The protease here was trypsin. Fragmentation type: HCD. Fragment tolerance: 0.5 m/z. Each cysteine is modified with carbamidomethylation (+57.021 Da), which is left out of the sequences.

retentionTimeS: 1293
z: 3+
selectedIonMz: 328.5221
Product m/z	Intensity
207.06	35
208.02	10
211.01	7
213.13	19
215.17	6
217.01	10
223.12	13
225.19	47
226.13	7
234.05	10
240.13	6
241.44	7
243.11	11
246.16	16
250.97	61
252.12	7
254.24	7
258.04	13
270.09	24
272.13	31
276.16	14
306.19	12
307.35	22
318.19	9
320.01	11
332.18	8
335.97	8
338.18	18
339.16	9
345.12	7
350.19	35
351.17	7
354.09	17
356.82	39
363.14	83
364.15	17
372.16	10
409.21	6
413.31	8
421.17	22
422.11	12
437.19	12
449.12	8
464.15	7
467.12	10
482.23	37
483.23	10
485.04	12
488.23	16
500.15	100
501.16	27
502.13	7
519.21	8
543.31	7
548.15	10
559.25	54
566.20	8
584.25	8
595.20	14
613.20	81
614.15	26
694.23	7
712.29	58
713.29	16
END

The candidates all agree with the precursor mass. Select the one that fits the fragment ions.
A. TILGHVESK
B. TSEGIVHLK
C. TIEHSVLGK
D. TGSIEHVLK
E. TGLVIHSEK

Choice E (TGLVIHSEK). Matched fragment ions of the b and y series: 3 for A, 3 for B, 3 for C, 4 for D and 10 for E.

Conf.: 0.99
Marked peaks: {"500.15": "y4", "363.14": "y3", "613.20": "y5", "250.97": "y4(2+)", "712.29": "y6", "356.82": "y6(2+)", "272.13": "b3", "501.16": "y4+i", "614.15": "y5+i", "307.35": "y5(2+)", "364.15": "y3+i", "713.29": "y6+i", "276.16": "y2", "258.04": "y2-H2O", "243.11": "b5(2+)", "413.31": "y7(2+)", "345.12": "y3-H2O"}